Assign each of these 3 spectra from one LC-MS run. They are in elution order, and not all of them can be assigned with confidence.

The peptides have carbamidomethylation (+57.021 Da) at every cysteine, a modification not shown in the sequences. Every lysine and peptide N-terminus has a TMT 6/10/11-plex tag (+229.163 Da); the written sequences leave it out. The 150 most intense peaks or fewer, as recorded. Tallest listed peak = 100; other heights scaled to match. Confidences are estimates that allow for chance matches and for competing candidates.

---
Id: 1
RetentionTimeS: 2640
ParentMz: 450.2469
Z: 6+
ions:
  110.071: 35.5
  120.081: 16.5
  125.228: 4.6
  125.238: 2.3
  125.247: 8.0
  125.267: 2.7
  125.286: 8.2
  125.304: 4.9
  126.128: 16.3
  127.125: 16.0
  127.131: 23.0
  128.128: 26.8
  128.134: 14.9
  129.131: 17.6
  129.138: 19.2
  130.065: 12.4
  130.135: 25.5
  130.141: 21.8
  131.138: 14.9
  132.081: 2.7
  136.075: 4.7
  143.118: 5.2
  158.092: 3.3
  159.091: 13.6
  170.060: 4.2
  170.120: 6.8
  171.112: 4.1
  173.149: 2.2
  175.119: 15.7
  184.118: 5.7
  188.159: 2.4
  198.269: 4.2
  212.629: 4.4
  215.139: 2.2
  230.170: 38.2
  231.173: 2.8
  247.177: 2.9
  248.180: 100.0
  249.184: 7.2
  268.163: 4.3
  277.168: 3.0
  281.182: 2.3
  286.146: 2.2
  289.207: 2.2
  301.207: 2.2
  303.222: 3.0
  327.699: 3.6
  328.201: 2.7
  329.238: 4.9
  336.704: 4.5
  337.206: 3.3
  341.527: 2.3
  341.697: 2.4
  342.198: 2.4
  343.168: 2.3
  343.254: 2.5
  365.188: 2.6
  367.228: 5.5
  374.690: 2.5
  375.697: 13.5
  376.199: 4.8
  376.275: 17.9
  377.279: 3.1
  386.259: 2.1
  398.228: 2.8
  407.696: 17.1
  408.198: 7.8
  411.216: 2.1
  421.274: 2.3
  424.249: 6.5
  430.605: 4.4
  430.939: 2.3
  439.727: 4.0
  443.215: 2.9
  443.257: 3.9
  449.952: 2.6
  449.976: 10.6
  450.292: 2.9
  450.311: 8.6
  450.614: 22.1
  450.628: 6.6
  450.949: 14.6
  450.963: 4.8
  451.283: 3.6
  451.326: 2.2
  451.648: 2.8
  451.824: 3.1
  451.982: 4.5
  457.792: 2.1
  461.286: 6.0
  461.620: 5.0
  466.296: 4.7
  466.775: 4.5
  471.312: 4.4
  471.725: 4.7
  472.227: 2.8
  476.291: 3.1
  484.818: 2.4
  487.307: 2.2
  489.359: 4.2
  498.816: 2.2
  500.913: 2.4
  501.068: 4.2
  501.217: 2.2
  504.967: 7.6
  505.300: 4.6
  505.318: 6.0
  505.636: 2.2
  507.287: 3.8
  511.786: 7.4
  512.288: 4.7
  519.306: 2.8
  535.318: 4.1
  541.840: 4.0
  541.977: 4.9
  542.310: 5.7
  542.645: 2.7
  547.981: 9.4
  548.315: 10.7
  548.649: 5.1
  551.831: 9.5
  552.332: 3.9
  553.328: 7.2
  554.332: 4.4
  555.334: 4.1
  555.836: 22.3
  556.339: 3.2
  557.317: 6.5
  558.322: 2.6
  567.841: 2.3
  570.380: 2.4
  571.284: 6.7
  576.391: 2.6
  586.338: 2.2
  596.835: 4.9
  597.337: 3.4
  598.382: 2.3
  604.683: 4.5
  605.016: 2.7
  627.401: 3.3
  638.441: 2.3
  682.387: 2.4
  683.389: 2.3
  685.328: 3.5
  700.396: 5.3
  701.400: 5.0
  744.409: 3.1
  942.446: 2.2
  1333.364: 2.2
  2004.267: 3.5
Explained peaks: 110.07 = Imm-H; 126.13 = reporter; 127.13 = reporter; 127.13 = reporter; 128.13 = reporter; 128.13 = reporter; 129.13 = reporter; 129.14 = reporter; 130.14 = reporter; 130.14 = reporter; 131.14 = reporter; 158.09 = y1-17; 159.09 = Imm-W; 175.12 = y1; 184.12 = b1(2+); 212.63 = b2(2+); 230.17 = cleaved tag; 231.17 = cleaved tag+i; 286.15 = b3(2+); 367.23 = b1; 407.70 = b5(2+); 408.20 = b5(2+)+i; 424.25 = b2; 443.22 = b6(2+); 471.73 = b7(2+); 472.23 = b7(2+)+i; 507.29 = b3-64; 571.28 = b3; 942.45 = b7
Suggested sequence: HGM[+15.9949]WGAGLEMHTKPWVRAR isolated at M+2 (possible, 50%)
Precursor neutral mass: 2695.438 Da (M+2 peak)

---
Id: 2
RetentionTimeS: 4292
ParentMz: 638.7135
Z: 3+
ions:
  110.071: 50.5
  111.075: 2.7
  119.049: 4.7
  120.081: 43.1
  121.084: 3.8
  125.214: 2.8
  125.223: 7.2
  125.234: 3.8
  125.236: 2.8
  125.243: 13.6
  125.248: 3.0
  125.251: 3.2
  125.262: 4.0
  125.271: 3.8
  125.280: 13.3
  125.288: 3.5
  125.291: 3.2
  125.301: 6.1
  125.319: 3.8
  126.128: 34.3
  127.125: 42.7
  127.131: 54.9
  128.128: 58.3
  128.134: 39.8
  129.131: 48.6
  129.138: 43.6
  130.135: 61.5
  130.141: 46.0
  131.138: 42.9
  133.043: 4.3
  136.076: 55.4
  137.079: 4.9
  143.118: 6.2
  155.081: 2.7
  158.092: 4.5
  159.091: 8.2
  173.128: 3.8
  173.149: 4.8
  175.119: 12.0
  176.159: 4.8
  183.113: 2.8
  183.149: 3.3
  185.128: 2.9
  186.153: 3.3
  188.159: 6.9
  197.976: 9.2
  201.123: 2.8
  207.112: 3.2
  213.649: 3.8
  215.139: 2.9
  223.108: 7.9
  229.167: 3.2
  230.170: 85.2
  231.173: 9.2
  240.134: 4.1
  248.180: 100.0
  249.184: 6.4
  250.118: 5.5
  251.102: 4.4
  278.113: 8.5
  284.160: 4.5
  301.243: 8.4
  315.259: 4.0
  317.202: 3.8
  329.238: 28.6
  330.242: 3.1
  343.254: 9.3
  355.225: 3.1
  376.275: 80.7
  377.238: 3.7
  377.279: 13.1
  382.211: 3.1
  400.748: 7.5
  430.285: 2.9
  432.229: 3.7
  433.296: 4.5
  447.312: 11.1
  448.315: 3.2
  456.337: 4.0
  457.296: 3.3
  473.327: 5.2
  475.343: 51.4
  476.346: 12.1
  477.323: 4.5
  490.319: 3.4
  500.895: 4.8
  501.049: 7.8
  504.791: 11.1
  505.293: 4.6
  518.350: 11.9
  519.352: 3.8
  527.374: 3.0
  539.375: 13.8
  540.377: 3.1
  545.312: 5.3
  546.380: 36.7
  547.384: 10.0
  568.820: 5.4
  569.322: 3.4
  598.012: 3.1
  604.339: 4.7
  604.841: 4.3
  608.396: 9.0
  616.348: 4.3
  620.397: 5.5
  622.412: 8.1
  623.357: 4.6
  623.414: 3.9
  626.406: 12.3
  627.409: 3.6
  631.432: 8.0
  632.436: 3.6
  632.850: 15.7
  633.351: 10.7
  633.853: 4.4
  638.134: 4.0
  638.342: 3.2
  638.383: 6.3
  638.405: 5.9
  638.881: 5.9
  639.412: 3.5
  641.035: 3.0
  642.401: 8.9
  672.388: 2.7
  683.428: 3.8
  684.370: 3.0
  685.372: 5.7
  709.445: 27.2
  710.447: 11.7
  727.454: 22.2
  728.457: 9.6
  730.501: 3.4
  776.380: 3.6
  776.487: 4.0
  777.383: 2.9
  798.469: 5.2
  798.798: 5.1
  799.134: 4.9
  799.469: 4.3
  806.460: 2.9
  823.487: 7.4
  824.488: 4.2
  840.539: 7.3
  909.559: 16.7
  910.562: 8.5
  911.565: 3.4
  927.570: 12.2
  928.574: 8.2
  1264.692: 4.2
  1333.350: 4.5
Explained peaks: 126.13 = reporter; 127.13 = reporter; 127.13 = reporter; 128.13 = reporter; 128.13 = reporter; 129.13 = reporter; 129.14 = reporter; 130.14 = reporter; 130.14 = reporter; 131.14 = reporter; 136.08 = Imm-Y; 137.08 = Imm-Y+i; 230.17 = cleaved tag; 231.17 = cleaved tag+i; 301.24 = a1; 329.24 = b1; 330.24 = b1+i; 355.23 = y4(2+); 376.28 = y1; 377.28 = y1+i; 475.34 = y2; 476.35 = y2+i; 539.38 = b3; 540.38 = b3+i; 546.38 = y3; 547.38 = y3+i; 608.40 = b4-18; 626.41 = b4; 627.41 = b4+i; 709.45 = y4; 710.45 = y4+i; 727.45 = b5; 728.46 = b5+i; 806.46 = y5-17; 823.49 = y5; 824.49 = y5+i; 840.54 = b6; 909.56 = b7-18; 910.56 = b7-18+i; 911.57 = b7-18+2i; 927.57 = b7; 928.57 = b7+i
Suggested sequence: VPLSTLSYNYAVK isolated at M+1 (confident, 99%)
Elemental formula: C84[13C]8H147N17[15N]2O24
Calculated mass: 1912.1075 Da
Cleavages seen: 11 of 12
Taxon: Gadus morhua
Precursor neutral mass: 1913.119 Da (M+1 peak)

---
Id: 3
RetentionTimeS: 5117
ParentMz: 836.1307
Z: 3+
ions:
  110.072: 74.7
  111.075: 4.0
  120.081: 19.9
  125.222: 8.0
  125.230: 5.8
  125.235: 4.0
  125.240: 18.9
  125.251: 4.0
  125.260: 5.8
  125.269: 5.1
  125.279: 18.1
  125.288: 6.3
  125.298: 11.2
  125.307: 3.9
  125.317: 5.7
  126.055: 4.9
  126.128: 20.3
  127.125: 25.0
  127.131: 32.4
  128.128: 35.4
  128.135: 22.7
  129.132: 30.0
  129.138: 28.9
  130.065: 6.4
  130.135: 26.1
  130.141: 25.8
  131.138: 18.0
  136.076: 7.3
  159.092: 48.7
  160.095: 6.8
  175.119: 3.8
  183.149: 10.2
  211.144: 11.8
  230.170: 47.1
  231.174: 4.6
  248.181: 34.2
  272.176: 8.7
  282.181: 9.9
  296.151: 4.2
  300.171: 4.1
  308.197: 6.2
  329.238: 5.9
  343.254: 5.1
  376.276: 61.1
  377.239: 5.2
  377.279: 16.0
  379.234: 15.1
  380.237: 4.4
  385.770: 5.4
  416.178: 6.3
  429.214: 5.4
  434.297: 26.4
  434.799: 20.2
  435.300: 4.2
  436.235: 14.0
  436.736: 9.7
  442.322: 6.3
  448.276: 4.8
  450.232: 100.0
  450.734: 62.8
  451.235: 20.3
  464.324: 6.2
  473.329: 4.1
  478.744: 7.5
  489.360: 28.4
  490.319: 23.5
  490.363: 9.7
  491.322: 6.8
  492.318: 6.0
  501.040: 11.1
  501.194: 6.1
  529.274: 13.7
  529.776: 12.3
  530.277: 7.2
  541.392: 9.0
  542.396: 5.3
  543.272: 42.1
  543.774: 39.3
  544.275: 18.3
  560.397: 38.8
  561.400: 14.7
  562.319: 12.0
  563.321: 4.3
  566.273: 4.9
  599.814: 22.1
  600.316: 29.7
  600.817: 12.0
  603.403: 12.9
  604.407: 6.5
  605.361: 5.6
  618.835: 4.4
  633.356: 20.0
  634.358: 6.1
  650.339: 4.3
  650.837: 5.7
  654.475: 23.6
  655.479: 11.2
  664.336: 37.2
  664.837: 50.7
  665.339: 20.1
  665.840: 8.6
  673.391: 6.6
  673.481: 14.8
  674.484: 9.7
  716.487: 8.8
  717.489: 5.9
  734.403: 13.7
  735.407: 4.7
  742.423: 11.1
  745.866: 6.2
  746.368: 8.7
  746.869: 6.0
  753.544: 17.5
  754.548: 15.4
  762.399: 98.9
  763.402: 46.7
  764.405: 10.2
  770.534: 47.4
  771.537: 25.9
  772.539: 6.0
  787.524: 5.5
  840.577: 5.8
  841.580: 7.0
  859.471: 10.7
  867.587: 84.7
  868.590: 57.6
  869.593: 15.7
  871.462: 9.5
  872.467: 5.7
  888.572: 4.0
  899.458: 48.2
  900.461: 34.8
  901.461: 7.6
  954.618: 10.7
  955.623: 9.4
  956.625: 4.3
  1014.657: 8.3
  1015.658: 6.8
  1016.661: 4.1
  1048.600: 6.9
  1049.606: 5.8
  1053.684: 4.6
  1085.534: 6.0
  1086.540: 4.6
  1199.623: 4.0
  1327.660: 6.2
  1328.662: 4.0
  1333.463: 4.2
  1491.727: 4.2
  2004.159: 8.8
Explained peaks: 110.07 = Imm-H; 111.08 = Imm-H+i; 120.08 = Imm-F; 126.13 = reporter; 127.13 = reporter; 127.13 = reporter; 128.13 = reporter; 128.14 = reporter; 129.13 = reporter; 129.14 = reporter; 130.14 = reporter; 130.14 = reporter; 131.14 = reporter; 136.08 = Imm-Y; 159.09 = Imm-W; 160.10 = Imm-W+i; 183.15 = int(PL-28); 211.14 = int(PL); 230.17 = cleaved tag; 231.17 = cleaved tag+i; 272.18 = int(WL-28); 282.18 = int(PLA); 300.17 = int(WL); 308.20 = int(PPL); 376.28 = y1; 377.24 = b1; 377.28 = y1+i; 379.23 = int(PPLA); 380.24 = int(PPLA)+i; 385.77 = y5(2+); 429.21 = int(WLE); 434.30 = y6(2+); 434.80 = y6(2+)+i; 435.30 = y6(2+)+2i; 448.28 = b2; 450.23 = b6(2+); 450.73 = b6(2+)+i; 451.24 = b6(2+)+2i; 489.36 = y2; 490.36 = y2+i; 492.32 = int(PPLAI); 543.27 = b7(2+); 543.77 = b7(2+)+i; 544.28 = b7(2+)+2i; 560.40 = y3; 561.40 = y3+i; 562.32 = b3; 563.32 = b3+i; 566.27 = int(EHWL); 599.81 = b8(2+); 600.32 = b8(2+)+i; 600.82 = b8(2+)+2i; 605.36 = a4; 633.36 = b4; 634.36 = b4+i; 664.34 = b9(2+); 664.84 = b9(2+)+i; 665.34 = b9(2+)+2i; 665.84 = b9(2+)+3i; 673.48 = y4; 674.48 = y4+i; 734.40 = a5; 735.41 = a5+i; 745.87 = b10(2+); 746.37 = b10(2+)+i; 746.87 = b10(2+)+2i; 762.40 = b5; 763.40 = b5+i; 764.41 = b5+2i; 770.53 = y5; 771.54 = y5+i; 772.54 = y5+2i; 867.59 = y6; 868.59 = y6+i; 869.59 = y6+2i; 871.46 = a6; 872.47 = a6+i; 899.46 = b6; 900.46 = b6+i; 901.46 = b6+2i; 1014.66 = y7; 1015.66 = y7+i; 1016.66 = y7+2i; 1085.53 = b7; 1086.54 = b7+i; 1327.66 = b9; 1328.66 = b9+i
Suggested sequence: FANAEHWLEYFPPLAIK isolated at M+2 (confident, 99%)
Elemental formula: C117[13C]8H180N24[15N]2O28
Calculated mass: 2503.3669 Da
Cleavages seen: 16 of 16
Taxon: Gadus morhua
Precursor neutral mass: 2505.370 Da (M+2 peak)

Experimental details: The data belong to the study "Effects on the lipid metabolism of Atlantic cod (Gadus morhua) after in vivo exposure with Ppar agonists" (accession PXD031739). Sample species: Gadus morhua. Recorded for this sample: material: liver. Proteins were subjected to digestion with trypsin. Precursors were fragmented using HCD; instrument: Q Exactive.